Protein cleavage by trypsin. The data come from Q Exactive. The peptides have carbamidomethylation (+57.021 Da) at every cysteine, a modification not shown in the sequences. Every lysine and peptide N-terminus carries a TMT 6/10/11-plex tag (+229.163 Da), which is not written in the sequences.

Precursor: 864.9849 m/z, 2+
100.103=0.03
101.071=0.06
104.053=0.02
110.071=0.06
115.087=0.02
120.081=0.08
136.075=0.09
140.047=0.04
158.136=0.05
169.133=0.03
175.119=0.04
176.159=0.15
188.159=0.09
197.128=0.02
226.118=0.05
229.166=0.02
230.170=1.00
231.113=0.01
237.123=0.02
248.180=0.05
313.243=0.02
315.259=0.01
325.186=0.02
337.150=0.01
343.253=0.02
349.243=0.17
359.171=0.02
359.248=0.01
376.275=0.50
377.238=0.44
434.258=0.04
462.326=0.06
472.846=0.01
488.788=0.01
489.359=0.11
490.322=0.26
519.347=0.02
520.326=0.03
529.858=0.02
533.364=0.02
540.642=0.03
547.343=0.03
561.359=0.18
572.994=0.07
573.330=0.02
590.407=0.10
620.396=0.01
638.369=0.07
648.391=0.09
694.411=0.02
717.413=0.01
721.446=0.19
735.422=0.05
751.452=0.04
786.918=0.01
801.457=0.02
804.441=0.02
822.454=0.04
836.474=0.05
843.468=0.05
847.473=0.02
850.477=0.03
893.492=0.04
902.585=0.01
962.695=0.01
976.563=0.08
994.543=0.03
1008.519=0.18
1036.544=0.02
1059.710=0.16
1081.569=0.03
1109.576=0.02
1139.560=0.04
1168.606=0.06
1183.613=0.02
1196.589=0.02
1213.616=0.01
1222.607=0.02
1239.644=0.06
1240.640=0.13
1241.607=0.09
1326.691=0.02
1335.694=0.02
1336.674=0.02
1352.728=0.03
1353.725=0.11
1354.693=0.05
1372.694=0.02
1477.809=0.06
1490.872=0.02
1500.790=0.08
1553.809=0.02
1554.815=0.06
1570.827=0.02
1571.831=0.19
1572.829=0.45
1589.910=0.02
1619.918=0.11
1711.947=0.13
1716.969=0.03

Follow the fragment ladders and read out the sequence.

The precursor sits at m/z 864.9849 with charge 2+, so the neutral mass is 1727.955 Da.

Start at 19.018 (water plus a proton) and follow the y series from the C-terminus:
y1 376.275: +357.257 = K(+229.16)
y2 489.359: +113.084 = L/I
y3 590.407: +101.048 = T
y4 721.446: +131.039 = M
y5 836.474: +115.028 = D
y7 994.543: +158.069 = a gap that may be A + S, or G + T (this step gives no order)
y8 1081.569: +87.026 = S
y9 1168.606: +87.037 = S
y10 1239.644: +71.038 = A
y11 1352.728: +113.084 = L/I
The last y ion falls 376.23 short of MH+, which corresponds to F with the terminal +229.16

b ions: N-terminus first, starting mass one proton (1.007):
b1 377.238: +376.231 = F with the terminal +229.16
b2 490.322: +113.084 = L/I
b3 561.359: +71.037 = A
b4 648.391: +87.032 = S
b5 735.422: +87.031 = S
b6 822.454: +87.032 = S
b7 893.492: +71.038 = A
b8 1008.519: +115.027 = D
b9 1139.560: +131.041 = M
Difference between MH+ less water and the last b ion: 571.39 = an unread stretch

Match: FLASSSADMTIK, calculated mass 1727.953 Da. These steps cannot tell L from I.

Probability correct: 0.99
Assigned peaks: 104.05 [imm. M]; 120.08 [imm. F]; 230.17 [whole tag]; 349.24 [a1+]; 359.25 [y1-NH3+]; 376.28 [y1+]; 377.24 [b1+]; 462.33 [a2+]; 489.36 [y2+]; 490.32 [b2+]; 533.36 [a3+]; 561.36 [b3+]; 590.41 [y3+]; 620.40 [a4+]; 648.39 [b4+]; 717.41 [b5-H2O+]; 721.45 [y4+]; 735.42 [b5+]; 804.44 [b6-H2O+]; 822.45 [b6+]; 836.47 [y5+]; 893.49 [b7+]; 994.54 [y7+]; 1008.52 [b8+]; 1081.57 [y8+]; 1139.56 [b9+]; 1168.61 [y9+]; 1222.61 [b10-H2O+]; 1239.64 [y10+]; 1352.73 [y11+]